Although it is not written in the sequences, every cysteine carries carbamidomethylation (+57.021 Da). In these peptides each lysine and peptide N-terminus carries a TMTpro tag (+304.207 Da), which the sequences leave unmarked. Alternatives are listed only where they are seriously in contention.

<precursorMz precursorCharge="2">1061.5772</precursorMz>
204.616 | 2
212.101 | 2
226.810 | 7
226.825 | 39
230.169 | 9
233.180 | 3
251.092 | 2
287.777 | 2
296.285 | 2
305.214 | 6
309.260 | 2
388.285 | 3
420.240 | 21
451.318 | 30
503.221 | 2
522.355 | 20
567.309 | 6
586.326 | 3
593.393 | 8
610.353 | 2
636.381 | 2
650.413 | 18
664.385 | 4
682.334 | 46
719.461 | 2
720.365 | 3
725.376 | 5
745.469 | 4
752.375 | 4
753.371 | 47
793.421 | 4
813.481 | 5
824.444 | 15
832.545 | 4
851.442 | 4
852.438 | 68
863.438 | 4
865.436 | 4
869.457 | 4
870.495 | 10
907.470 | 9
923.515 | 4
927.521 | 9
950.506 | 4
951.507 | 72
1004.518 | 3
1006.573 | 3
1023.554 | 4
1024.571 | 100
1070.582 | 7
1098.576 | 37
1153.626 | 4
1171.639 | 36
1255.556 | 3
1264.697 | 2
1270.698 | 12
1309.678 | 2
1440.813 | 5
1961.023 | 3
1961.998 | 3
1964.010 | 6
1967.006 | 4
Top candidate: DFDAVVFPGGYGAAK 0.99
Mass error: +0.3 ppm; Share of listed intensity explained: 78%; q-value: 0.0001; Protein: Enhancing lycopene biosynthesis protein 2 (elb, Q6MQ93); Location: 84-98; Measured neutral mass: 2121.140 Da
Matched peaks: 212.101 [internal PGG], 305.214 [cleaved tag], 420.240 [b1], 451.318 [y1], 503.221 [internal PGGYGA], 522.355 [y2], 567.309 [b2], 586.326 [y9^2], 593.393 [y3], 650.413 [y4], 682.334 [b3], 725.376 [a4], 753.371 [b4], 813.481 [y5], 824.444 [a5], 852.438 [b5], 870.495 [y6], 923.515 [a6], 927.521 [y7], 951.507 [b6], 1024.571 [y8], 1070.582 [a7], 1098.576 [b7], 1171.639 [y9], 1270.698 [y10], 1309.678 [b10], 1440.813 [y12]

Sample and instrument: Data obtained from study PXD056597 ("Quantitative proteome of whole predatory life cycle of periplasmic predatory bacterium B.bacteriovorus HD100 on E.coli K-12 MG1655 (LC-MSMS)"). This one is from Bdellovibrio bacteriovorus HD100. The sample: strain: HD100 and K-12 MG1655; material: cell pellet; genotype: wild type; medium: Ca/HEPES buffer. Protease for the digest: trypsin. Instrument of acquisition: Orbitrap Fusion Lumos.